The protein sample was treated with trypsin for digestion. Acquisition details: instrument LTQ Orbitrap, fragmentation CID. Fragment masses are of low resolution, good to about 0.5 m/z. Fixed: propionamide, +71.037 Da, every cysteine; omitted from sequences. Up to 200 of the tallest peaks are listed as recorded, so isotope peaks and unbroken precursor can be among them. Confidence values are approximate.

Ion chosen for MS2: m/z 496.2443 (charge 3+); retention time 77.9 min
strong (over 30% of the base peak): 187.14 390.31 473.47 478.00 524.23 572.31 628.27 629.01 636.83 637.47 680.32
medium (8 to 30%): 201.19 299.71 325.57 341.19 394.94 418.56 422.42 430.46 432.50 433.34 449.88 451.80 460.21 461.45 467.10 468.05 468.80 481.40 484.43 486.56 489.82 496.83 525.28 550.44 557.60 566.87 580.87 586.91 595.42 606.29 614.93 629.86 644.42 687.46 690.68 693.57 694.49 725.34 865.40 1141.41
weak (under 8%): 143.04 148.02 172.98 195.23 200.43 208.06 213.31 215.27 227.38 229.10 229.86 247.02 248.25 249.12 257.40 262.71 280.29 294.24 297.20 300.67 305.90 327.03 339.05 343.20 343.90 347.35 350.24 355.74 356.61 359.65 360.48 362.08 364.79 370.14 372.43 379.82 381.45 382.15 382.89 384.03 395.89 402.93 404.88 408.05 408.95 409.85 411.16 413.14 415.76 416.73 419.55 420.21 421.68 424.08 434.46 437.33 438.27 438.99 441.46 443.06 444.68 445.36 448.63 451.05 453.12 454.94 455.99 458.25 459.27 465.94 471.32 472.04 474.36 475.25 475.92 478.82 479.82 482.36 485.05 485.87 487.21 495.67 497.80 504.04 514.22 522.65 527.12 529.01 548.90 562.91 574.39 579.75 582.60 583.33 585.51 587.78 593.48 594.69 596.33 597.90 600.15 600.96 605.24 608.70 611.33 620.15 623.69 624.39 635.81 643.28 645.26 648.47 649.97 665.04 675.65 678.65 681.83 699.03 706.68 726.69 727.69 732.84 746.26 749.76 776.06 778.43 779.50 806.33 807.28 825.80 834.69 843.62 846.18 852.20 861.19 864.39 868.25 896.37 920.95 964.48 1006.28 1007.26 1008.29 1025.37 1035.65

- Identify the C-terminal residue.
  K (lysine).

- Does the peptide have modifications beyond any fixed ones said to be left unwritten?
  No reportable modification.

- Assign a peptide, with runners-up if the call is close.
  TLEHYYGVFETK
Match confidence: 99%

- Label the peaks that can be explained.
  248.25 [y2]; 524.23 [y4]; 680.32 [y6]; 422.42 [y7++]; 572.31 [y9++]; 636.83 [y10++]; 693.57 [y11++]; 481.40 [b4]; 644.42 [b5]; 864.39 [b7]; 606.29 [y5-NH3]; 473.47 [b8-H2O++]; 187.14 [a2]; 525.28 [y4 isotope]; 645.26 [b5 isotope]